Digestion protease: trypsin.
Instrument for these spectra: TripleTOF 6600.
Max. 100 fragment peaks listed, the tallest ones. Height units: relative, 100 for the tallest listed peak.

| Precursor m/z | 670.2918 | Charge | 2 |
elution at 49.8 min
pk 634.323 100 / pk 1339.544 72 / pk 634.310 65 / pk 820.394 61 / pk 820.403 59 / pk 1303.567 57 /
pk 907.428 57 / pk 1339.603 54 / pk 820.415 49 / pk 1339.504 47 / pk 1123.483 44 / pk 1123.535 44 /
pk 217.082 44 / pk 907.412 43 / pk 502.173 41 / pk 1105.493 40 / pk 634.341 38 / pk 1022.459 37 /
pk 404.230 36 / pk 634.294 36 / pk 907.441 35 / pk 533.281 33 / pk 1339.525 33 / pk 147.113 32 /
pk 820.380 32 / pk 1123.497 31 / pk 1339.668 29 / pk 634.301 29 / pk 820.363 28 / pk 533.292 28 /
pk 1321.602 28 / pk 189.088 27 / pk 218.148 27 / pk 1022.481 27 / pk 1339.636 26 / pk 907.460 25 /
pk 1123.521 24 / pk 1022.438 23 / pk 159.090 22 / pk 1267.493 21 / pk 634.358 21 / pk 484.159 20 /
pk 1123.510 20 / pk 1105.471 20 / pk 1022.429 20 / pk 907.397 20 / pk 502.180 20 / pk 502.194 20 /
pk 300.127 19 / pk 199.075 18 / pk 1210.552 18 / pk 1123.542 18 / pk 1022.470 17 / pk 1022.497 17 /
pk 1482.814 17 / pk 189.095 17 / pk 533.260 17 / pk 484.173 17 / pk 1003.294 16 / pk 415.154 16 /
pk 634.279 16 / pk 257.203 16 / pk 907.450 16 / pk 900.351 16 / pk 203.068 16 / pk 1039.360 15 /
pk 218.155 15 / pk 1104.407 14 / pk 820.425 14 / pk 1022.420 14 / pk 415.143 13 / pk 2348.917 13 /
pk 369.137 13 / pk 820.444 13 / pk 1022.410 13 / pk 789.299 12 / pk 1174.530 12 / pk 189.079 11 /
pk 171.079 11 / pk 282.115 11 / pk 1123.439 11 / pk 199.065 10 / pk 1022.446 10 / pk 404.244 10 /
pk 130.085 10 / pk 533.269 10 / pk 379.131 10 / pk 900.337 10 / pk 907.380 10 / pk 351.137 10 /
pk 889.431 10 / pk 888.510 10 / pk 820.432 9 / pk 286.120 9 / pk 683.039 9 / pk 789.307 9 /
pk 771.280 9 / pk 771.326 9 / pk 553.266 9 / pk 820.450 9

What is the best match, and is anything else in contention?
ESTDSWTEWAK (secure)

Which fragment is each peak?
y(5): 634.323
y(6): 820.403
y(7): 907.428
b(2): 217.082
y(9)-H2O: 1105.493
y(8): 1022.459
y(3): 404.230
y(1): 147.113
a(2): 189.088
y(2): 218.148
immonium W: 159.090
y(9): 1123.510
b(5)-H2O: 502.180
b(2)-H2O: 199.075
y(10): 1210.552
b(9)-H2O: 1104.407
b(4)-H2O: 415.143
y(1)-NH3: 130.085
y(4): 533.269
y(7)-H2O: 889.431
b(7)-H2O: 789.307

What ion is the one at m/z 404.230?
It is y(3) at m/z 404.230: the last 3 residues (WAK), charge 1+.

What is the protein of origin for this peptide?
LOW QUALITY PROTEIN: late embryogenesis abundant protein D-29-like (LOC107951546, A0ABM2ZUT6), residues 92 to 102.